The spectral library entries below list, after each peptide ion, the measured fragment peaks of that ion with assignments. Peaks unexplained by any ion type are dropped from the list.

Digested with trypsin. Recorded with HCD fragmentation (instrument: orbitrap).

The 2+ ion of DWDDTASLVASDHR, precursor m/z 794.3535
159.0931|0.12 = immonium W
175.1189|0.47 = y1
274.1184|0.49 = a2
284.1028|0.26 = b2-H2O
302.1144|0.48 = b2
312.1787|1.00 = y2
417.1480|0.15 = b3
514.2396|0.16 = y4
585.2734|0.87 = y5
684.3410|0.78 = y6
785.3657|0.23 = prec-H2O²⁺
797.4323|0.38 = y7
884.4578|0.73 = y8
955.4902|0.73 = y9
1056.5471|0.45 = y10
1171.5585|0.24 = y11
1286.5809|0.38 = y12
Probability: 0.99

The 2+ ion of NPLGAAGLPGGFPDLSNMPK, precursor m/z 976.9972
129.1024|0.08 = y1-H2O
147.1129|0.06 = y1
212.1025|0.13 = b2
244.1649|0.09 = y2
268.1664|0.10 = internal PLG
307.1765|0.07 = b3-H2O
308.1611|0.08 = b3-NH3
325.1866|0.17 = b3
365.1804|0.12 = b4-NH3
382.2076|0.08 = b4
410.2411|0.05 = internal PLGAA
436.2180|0.13 = b5-NH3
453.2472|0.15 = b5
507.2559|0.06 = b6-NH3
524.2841|0.14 = b6
564.2780|0.14 = b7-NH3
581.3011|0.24 = b7
630.3146|0.07 = y12²⁺
666.3940|0.12 = a8
677.3586|0.13 = b8-NH3
689.3568|0.10 = y6
694.3852|0.20 = b8
901.4523|0.25 = y8
1162.5640|0.07 = y11
1242.5869|0.09 = y12-NH3
1259.6106|1.00 = y12
1429.7119|0.14 = y14
1500.7400|0.07 = y15
1501.7546|0.10 = y15+i
1628.8079|0.11 = y17
Probability: 0.99

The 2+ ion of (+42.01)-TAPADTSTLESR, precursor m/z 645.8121
175.1191|0.09 = y1
197.0925|0.23 = b2-H2O
262.1500|0.27 = y2
284.1242|0.32 = internal PAD
312.1537|0.10 = b3
391.1908|0.10 = y3
504.2768|0.09 = y4
529.7601|0.22 = y10-H2O²⁺
530.2536|0.16 = y10-NH3²⁺
538.7642|1.00 = y10²⁺
574.2737|0.14 = y11²⁺
605.3196|0.15 = y5
692.3511|0.28 = y6
793.4053|0.48 = y7
908.4276|0.70 = y8
979.4694|0.68 = y9
1058.5103|0.07 = y10-H2O
1076.5200|0.45 = y10
Probability: 0.99

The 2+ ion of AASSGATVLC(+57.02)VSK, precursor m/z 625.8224
129.1024|1.00 = y1-H2O
143.0819|0.42 = b2
147.1133|0.29 = y1
230.1138|0.20 = b3
234.1454|0.25 = y2
493.2421|0.32 = y4
606.3275|0.22 = y5
705.3965|0.20 = y6
806.4397|0.63 = y7
877.4844|0.22 = y8
934.5073|0.28 = y9
1021.5297|0.20 = y10
1108.5724|0.27 = y11
Probability: 0.99

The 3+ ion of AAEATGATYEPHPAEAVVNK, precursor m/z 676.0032
129.1020|0.53 = y1-H2O
130.0869|0.11 = y1-NH3
136.0759|0.22 = immonium Y
141.1025|0.13 = internal PA-CO
143.0816|1.00 = b2
147.1129|0.32 = y1
155.0817|0.10 = internal AT-H2O
169.0968|0.19 = internal PA
173.0923|0.22 = internal AT
201.0867|0.36 = internal AE
212.1047|0.10 = internal ATG-H2O
230.1138|0.10 = internal ATG
235.1192|0.31 = internal PH
244.1285|0.12 = a3
261.1560|0.38 = y2
272.1238|0.74 = b3
293.1145|0.11 = internal YE
298.1381|0.10 = internal PAE
343.1619|0.18 = b4
360.2245|0.23 = y3
482.7667|0.10 = y9²⁺
531.2919|0.40 = y10²⁺
586.8058|0.10 = y11-H2O²⁺
727.8679|0.29 = y13²⁺
763.3862|0.12 = y14²⁺
791.8960|0.47 = y15²⁺
827.4651|0.76 = y8
833.9156|0.11 = y16-NH3²⁺
842.4160|0.36 = y16²⁺
933.4581|0.10 = y18-H2O²⁺
1061.5723|0.77 = y10
Probability: 0.99